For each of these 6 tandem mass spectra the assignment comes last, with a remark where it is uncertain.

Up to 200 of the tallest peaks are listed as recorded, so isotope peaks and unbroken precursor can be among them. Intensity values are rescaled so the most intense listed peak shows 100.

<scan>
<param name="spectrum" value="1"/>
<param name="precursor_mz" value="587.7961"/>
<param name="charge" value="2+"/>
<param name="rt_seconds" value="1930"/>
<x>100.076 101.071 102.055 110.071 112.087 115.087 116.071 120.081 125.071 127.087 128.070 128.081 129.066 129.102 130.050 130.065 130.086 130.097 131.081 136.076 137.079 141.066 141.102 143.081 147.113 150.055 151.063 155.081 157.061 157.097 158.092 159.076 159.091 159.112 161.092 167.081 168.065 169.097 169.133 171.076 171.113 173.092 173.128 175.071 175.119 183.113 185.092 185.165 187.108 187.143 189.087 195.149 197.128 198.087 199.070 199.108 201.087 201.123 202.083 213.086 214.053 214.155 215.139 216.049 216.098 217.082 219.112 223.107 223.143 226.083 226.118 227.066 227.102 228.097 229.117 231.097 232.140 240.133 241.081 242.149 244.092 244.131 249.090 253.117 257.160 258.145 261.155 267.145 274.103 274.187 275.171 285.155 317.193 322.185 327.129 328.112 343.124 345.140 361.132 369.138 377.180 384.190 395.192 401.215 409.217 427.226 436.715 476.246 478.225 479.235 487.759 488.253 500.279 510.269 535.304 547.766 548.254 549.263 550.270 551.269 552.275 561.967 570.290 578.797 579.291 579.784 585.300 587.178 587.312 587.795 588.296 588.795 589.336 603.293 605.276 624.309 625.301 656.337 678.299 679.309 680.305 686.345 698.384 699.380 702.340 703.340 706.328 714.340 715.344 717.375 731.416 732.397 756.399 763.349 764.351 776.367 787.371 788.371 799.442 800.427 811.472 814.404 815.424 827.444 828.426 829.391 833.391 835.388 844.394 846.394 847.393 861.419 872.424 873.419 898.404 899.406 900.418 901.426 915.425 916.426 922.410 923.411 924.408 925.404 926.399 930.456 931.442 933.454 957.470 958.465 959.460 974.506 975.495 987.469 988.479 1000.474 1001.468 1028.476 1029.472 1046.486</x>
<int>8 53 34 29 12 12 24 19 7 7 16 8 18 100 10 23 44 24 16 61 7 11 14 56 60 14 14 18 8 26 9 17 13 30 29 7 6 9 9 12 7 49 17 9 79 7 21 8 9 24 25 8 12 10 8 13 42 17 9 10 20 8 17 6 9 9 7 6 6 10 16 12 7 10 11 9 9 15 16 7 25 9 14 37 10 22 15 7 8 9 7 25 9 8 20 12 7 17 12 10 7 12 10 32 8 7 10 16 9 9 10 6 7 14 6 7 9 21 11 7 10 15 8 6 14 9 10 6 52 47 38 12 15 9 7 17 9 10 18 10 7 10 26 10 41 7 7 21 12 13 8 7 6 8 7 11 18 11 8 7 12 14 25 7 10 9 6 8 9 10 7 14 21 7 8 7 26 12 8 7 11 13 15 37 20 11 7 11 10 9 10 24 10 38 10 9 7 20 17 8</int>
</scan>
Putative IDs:
  AELDREWQK: probable, 95%
Error: -0.2 ppm | Backbone bonds with an ion: 7 of 8 | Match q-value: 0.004 | Protein's organism: Drosophila melanogaster | Observed mass: 1173.578 Da
Labelled peaks: imm Q (101.071), imm E (102.055), imm R-NH3 (112.087), y1-H2O (129.102), y1-NH3 (130.086), y1 (147.113), imm W (159.091), a2 (173.092), b2 (201.087), y2-H2O (257.160), y2-NH3 (258.145), y2 (275.171), y7^2 (487.759), y8^2 (552.275), prec-H2O^2 (578.797), b5 (585.300), prec^2 (587.795), prec^2 13C (588.296), prec^2 13C2 (588.795), a6 (686.345), b6 (714.340), b6 13C (715.344), y6-NH3 (844.394), y6 (861.419), a7 (872.424), b7 (900.418), b7 13C (901.426), y7-NH3 (957.470), y7 (974.506), b8 (1028.476), b8 13C (1029.472)

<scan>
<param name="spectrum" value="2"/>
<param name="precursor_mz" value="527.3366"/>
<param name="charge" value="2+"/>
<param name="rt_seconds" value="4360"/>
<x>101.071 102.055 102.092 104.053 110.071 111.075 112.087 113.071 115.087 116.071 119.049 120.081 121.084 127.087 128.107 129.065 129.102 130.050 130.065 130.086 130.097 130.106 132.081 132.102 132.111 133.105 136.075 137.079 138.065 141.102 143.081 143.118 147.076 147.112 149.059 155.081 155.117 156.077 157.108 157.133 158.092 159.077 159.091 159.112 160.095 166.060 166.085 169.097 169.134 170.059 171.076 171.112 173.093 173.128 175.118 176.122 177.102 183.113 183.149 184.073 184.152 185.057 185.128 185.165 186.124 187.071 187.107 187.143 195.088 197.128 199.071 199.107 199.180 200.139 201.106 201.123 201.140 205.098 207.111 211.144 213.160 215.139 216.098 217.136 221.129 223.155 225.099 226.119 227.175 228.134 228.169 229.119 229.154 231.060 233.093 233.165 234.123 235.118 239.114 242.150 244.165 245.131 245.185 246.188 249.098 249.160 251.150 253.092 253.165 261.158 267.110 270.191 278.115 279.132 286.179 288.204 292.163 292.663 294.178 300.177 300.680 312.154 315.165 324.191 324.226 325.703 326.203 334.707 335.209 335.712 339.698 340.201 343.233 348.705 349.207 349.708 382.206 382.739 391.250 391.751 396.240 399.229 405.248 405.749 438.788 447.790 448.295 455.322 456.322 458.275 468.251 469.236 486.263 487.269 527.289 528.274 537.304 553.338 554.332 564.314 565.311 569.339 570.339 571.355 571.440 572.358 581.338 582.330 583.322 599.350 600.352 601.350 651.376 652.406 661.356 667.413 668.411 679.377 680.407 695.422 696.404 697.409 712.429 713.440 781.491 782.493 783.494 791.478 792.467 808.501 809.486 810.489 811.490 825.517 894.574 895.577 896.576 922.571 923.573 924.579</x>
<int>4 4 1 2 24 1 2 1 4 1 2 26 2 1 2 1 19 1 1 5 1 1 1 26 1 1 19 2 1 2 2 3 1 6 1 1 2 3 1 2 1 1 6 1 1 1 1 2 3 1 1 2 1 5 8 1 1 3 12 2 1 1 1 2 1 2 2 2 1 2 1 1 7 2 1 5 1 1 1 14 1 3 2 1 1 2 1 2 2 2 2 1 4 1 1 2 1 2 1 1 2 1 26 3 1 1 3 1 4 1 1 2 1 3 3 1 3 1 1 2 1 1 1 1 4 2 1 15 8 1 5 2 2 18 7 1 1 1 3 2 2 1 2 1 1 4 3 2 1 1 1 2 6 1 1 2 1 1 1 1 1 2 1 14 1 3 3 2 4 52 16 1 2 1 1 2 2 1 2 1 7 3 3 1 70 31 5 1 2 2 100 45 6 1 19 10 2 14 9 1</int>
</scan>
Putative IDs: unknown
Observed mass: 1052.659 Da

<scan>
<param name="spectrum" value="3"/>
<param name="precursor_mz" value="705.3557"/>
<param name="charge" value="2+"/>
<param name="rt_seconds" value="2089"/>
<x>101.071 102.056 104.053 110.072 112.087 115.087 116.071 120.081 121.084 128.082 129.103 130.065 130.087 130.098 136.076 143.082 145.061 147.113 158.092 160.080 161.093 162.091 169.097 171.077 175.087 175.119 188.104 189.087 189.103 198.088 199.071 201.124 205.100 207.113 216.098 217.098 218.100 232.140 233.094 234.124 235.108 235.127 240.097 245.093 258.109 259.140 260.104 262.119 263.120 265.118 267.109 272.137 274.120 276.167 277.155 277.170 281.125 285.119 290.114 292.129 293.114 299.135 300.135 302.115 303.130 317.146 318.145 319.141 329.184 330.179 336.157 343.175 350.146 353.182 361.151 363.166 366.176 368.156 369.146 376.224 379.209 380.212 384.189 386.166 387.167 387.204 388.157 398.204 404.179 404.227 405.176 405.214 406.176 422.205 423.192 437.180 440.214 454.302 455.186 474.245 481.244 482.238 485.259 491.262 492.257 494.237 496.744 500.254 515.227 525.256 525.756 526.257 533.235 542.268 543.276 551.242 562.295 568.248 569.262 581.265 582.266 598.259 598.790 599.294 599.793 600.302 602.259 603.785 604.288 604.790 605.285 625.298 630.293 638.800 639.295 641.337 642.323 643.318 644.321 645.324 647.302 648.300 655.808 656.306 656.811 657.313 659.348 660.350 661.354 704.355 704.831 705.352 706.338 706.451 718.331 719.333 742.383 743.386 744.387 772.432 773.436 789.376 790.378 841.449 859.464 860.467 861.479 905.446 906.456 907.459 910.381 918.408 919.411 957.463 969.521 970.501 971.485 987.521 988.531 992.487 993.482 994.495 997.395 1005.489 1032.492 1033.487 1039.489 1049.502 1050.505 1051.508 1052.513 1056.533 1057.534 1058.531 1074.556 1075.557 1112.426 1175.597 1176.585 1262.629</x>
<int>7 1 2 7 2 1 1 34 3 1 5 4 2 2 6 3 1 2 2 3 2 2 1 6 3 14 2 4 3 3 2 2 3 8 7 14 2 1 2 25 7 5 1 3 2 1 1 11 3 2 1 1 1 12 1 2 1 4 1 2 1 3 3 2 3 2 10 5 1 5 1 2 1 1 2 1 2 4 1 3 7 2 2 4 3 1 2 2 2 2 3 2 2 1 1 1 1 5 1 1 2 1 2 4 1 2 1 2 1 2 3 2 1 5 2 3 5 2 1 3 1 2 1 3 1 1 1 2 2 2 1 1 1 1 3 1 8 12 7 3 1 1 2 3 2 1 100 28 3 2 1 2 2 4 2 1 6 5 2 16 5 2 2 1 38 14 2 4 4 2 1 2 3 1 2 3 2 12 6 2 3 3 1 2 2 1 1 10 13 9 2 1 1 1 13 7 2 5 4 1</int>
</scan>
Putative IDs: unassigned
Observed mass: 1408.697 Da

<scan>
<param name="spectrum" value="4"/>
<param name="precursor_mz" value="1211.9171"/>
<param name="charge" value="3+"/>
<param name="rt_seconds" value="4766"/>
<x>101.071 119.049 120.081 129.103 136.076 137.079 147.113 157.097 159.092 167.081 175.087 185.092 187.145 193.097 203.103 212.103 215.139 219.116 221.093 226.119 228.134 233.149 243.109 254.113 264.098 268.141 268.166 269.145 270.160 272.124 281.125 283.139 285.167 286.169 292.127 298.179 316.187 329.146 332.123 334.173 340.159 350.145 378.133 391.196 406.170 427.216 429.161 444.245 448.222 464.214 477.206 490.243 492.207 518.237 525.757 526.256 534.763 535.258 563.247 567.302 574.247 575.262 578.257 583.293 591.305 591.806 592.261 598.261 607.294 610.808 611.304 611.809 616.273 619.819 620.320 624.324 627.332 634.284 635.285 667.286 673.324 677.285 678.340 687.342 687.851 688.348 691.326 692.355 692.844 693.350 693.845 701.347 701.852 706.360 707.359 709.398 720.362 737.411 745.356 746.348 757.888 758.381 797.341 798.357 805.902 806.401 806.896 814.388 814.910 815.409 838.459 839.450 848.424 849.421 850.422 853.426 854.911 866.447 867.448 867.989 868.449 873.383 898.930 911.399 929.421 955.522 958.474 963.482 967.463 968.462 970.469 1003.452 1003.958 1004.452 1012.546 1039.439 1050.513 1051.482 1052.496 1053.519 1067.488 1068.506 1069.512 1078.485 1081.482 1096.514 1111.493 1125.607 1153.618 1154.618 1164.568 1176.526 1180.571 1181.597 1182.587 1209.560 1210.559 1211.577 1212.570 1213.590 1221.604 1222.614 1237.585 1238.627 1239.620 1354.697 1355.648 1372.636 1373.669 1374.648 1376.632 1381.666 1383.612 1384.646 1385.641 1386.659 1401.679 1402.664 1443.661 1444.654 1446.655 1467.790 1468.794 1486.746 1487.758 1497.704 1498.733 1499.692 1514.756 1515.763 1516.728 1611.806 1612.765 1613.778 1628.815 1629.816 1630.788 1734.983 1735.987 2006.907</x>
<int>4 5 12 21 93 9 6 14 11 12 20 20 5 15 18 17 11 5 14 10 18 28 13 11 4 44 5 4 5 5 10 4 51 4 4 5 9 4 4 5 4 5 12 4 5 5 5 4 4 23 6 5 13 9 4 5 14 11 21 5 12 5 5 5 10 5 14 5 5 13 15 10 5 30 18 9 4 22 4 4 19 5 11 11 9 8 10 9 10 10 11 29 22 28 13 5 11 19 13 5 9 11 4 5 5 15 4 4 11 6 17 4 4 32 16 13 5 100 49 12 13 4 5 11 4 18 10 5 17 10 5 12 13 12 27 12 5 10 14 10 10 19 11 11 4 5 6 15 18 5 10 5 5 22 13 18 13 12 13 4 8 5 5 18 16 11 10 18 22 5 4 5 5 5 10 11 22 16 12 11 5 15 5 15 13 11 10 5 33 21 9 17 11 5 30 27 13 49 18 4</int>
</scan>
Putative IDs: no peptide assigned
Observed mass: 3632.729 Da

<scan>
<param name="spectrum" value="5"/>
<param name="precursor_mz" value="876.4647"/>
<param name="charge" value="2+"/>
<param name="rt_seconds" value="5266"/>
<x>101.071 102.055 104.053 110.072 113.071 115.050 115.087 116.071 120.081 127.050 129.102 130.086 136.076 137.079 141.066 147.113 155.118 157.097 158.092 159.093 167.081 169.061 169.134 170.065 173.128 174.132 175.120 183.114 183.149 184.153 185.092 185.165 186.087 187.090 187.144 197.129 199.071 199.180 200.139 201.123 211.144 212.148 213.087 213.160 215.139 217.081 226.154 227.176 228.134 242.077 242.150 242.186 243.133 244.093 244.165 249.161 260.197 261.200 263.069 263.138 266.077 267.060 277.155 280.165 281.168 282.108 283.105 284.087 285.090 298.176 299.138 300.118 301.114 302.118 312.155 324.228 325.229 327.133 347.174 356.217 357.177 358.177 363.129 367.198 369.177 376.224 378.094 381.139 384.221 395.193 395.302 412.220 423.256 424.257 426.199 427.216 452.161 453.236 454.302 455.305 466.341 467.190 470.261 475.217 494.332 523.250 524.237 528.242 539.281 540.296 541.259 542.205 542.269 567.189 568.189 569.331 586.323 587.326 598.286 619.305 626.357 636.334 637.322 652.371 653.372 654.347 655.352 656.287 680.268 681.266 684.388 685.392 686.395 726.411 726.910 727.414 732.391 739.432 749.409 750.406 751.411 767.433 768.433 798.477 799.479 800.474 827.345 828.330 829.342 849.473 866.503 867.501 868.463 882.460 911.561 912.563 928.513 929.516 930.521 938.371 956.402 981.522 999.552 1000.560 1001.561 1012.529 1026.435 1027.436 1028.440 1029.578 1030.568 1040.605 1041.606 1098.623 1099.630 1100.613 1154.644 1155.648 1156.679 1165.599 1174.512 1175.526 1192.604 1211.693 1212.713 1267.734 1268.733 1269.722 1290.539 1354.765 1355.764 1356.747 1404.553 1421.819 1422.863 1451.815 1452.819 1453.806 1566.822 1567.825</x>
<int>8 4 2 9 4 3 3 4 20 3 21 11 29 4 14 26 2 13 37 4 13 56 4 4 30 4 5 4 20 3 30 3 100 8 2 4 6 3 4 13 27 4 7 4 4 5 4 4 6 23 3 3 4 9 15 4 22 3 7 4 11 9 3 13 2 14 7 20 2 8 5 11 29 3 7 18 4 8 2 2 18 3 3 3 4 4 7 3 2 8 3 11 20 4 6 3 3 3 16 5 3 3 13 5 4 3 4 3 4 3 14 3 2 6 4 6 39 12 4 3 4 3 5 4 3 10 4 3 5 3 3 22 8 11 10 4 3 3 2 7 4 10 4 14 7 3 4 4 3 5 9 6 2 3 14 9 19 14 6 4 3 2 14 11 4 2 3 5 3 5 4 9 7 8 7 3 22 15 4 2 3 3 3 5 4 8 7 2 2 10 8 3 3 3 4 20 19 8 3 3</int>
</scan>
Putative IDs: no peptide assigned
Observed mass: 1750.915 Da

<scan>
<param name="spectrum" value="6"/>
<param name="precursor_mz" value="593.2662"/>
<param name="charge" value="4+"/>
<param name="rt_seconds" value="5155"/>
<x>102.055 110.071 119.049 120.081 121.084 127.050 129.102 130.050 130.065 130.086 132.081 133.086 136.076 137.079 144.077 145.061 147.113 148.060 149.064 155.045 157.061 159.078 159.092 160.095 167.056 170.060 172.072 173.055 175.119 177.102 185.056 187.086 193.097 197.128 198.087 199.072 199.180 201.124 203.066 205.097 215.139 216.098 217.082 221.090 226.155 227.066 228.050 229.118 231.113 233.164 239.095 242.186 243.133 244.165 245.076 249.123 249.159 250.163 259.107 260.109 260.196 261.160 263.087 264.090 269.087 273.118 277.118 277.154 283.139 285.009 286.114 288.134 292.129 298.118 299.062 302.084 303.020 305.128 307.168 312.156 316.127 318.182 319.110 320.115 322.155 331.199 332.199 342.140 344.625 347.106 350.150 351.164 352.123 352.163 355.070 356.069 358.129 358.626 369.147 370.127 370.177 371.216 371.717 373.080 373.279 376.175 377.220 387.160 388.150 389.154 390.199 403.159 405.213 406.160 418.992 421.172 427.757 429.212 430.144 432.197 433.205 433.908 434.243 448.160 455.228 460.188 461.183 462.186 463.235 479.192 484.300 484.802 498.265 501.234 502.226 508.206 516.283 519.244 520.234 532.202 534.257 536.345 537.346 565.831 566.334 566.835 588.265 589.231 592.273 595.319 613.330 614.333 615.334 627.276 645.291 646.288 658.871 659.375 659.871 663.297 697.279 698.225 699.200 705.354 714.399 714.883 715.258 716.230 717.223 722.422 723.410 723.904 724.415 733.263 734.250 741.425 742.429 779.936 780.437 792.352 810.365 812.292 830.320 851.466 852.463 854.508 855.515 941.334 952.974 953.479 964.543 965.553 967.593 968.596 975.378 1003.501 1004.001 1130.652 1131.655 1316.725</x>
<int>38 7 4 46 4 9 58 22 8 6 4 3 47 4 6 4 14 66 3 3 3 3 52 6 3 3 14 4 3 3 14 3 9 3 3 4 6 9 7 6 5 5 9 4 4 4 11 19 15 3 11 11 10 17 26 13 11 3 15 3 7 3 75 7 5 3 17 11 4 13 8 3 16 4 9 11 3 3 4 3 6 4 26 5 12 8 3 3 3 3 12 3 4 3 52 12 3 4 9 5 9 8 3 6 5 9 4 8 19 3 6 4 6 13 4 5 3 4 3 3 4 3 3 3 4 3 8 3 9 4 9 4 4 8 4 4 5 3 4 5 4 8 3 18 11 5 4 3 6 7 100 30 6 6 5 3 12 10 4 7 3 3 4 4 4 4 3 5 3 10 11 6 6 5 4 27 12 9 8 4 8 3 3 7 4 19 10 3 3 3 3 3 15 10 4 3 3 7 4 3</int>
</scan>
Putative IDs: unknown
Observed mass: 2369.036 Da

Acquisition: Organism: Drosophila melanogaster. Digestion: trypsin. Acquisition details: instrument Q Exactive, fragmentation HCD.